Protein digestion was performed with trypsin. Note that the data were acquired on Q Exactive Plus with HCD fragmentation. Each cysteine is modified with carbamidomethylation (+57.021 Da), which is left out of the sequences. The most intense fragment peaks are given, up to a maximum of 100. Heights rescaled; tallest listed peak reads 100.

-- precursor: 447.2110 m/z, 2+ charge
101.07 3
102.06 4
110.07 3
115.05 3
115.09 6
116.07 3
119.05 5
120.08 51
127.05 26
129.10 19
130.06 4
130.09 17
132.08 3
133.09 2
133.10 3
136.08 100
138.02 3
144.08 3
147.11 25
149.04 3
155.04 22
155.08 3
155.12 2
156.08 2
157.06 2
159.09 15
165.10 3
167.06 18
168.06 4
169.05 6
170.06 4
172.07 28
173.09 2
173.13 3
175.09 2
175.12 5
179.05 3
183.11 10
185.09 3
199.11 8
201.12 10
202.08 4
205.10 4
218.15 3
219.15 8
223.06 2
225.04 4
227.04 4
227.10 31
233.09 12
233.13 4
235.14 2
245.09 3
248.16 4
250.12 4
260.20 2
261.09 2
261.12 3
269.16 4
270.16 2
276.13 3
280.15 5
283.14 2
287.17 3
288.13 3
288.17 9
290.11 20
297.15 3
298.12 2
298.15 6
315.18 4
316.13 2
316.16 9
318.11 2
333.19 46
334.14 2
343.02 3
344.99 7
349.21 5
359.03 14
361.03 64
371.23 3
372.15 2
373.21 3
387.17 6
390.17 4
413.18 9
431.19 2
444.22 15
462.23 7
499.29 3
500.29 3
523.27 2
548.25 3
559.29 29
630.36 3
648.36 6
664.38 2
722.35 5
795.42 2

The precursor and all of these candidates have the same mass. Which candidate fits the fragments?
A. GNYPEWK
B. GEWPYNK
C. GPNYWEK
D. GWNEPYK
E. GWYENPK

Final answer: A, GNYPEWK.

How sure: very strong
Fragment annotation: 147.11 is y1, 333.19 is y2, 462.23 is y3, 559.29 is y4, 280.15 is y4²⁺, 722.35 is y5, 172.07 is b2, 129.10 is y1-H2O, 130.09 is y1-NH3, 315.18 is y2-H2O, 316.16 is y2-NH3, 444.22 is y3-H2O, 155.04 is b2-NH3, 318.11 is b3-NH3, 144.08 is a2, 372.15 is internal YPE-H2O, 390.17 is internal YPE, 413.18 is internal PEW, 102.06 is imm. E, 136.08 is imm. Y, 159.09 is imm. W